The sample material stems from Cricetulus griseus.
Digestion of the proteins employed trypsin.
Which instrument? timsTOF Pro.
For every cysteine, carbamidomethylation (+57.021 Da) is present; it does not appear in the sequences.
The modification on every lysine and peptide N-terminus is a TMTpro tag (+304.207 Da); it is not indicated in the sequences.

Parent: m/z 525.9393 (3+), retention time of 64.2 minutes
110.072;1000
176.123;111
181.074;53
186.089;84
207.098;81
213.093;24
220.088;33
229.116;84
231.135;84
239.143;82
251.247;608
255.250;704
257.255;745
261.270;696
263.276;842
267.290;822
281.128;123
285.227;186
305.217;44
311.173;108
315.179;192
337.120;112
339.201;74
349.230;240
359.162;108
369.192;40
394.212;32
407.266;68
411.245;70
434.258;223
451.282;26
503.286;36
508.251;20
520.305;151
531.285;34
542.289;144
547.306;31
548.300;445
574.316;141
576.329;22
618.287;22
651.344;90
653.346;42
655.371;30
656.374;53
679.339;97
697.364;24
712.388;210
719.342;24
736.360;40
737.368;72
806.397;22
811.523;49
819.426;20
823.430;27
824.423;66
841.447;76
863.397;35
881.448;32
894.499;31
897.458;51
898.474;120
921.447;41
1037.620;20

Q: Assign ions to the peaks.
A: H immonium = 110.072; y3-NH3+ = 394.212; y3+ = 411.245; b1+ = 434.258; a2+ = 520.305; y4+ = 542.289; b2+ = 548.300; a3+ = 651.344; y5+ = 655.371; b3+ = 679.339; y6+ = 712.388; b4-NH3+ = 719.342; b4+ = 736.360; y7-NH3+ = 823.430; y8+ = 897.458; b6+ = 921.447

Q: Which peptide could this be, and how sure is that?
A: ENMGQGIMVHR (0.99)

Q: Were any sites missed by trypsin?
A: None were missed.

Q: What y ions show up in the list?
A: y3, y4, y5, y6 and y8.

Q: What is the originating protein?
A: Epoxide hydrolase (LOC100758590, A0A8C2QP60), residues 376 to 386 (other genes whose proteins hold it: 2).

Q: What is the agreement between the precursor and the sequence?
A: That is an error of -1.4 ppm, since the calculated m/z is 525.9400.